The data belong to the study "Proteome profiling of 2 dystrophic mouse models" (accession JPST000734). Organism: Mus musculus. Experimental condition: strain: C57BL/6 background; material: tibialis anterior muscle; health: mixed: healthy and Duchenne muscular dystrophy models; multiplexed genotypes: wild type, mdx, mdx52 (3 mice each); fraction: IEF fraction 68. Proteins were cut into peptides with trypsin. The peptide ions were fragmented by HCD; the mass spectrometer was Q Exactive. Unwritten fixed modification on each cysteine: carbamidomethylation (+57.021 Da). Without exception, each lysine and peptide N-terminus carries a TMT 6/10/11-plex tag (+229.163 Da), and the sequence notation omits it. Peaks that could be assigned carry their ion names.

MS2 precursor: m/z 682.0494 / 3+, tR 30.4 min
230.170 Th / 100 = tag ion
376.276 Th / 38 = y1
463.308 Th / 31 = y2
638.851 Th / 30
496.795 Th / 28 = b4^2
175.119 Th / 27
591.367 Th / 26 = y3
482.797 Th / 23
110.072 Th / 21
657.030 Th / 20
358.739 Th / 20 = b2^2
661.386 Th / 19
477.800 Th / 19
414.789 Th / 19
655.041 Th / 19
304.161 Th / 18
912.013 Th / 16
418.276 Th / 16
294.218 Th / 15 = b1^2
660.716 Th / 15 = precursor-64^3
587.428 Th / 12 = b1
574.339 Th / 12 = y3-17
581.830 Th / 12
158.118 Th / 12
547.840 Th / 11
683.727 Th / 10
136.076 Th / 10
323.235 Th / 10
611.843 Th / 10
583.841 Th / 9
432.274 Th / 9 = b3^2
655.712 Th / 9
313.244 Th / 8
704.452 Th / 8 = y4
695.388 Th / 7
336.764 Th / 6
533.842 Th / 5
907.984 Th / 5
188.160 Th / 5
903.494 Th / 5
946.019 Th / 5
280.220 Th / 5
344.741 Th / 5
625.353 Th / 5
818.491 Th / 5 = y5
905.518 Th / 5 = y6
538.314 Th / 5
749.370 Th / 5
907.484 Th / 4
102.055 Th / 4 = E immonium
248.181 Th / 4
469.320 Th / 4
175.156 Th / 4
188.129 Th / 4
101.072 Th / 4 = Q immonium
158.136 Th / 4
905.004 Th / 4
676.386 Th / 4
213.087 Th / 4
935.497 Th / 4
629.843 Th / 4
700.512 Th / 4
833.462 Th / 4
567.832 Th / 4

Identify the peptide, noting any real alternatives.
KEFEM(ox)SNLQSK
Assignment confidence: 0.99

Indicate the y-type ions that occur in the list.
y1, y2, y3, y4, y5 and y6.

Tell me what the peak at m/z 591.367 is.
mz=591.367; ion=y3; description=the last 3 residues (QSK), charge 1+

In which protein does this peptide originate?
Myosin-2 (Myh2, G3UW82), residues 1090 to 1100; number of other genes with the same peptide: 2.

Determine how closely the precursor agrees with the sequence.
The theoretical m/z is 682.0499, which gives an error of -0.8 ppm.